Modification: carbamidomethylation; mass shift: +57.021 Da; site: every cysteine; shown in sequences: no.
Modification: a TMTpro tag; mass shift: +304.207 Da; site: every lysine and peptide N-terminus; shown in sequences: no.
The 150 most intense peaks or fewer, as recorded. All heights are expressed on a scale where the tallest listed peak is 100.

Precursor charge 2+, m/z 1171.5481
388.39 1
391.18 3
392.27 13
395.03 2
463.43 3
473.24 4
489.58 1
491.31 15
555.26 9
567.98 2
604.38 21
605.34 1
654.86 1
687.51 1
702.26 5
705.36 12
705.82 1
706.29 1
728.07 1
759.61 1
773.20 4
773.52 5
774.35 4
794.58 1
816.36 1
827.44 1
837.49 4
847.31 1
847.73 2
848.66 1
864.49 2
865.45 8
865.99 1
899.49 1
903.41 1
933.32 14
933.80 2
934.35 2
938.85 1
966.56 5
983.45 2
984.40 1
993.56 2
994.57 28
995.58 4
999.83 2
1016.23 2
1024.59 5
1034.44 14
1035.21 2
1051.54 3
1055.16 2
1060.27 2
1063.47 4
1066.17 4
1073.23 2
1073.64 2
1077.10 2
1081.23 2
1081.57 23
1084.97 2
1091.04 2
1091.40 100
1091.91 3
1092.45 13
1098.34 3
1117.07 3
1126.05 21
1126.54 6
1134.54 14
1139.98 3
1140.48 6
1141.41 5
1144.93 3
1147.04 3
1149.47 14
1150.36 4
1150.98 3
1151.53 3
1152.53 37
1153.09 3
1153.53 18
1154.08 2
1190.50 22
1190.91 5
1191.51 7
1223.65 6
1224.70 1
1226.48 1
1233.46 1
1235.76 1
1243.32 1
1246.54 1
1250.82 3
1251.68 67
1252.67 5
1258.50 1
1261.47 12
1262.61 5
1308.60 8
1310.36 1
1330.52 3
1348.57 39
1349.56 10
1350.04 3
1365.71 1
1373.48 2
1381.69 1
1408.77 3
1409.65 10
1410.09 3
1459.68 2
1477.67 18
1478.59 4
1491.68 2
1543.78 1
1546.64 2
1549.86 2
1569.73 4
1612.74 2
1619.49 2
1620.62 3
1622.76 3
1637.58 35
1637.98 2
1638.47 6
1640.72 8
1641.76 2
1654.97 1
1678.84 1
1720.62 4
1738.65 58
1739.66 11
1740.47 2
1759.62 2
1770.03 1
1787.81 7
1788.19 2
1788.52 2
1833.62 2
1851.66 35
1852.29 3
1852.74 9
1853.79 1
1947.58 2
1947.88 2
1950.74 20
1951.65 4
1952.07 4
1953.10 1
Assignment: SVLTCESAVGTCAFCYGR
P(correct): 0.99
Modifications: only the fixed ones
Matched intensity: 72%
Bond coverage: 14 of 17
Organism: Streptomyces formicae
Fragment matches:
392.27 b1
463.43 a2
473.24 b2-H2O
491.31 b2
555.26 y4
604.38 b3
605.34 b3 13C
702.26 y5
705.36 b4
773.20 y6
837.49 a5
865.45 b5
933.32 y7
966.56 a6
994.57 b6
995.58 b6 13C
1034.44 y8
1063.47 b7-H2O
1081.57 b7
1091.40 y9
1134.54 b8-H2O
1152.53 b8
1190.50 y10
1223.65 a9
1251.68 b9
1252.67 b9 13C
1261.47 y11
1262.61 y11 13C
1308.60 b10
1330.52 y12-H2O
1348.57 y12
1349.56 y12 13C
1409.65 b11
1459.68 y13-H2O
1477.67 y13
1478.59 y13 13C
1569.73 b12
1620.62 y14-NH3
1622.76 b13-H2O
1637.58 y14
1640.72 b13
1641.76 b13 13C
1720.62 y15-H2O
1738.65 y15
1739.66 y15 13C
1787.81 b14
1851.66 y16
1950.74 y17
1951.65 y17 13C

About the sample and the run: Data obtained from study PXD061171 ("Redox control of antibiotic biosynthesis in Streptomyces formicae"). The sample originates from Streptomyces formicae. The sample: material: whole-cell biomass; medium: SFM agar; time: 5 days growth. The proteins had been digested by trypsin. Run on Orbitrap Eclipse, fragmented with CID. The fragment scans are low resolution (about ±0.5 m/z).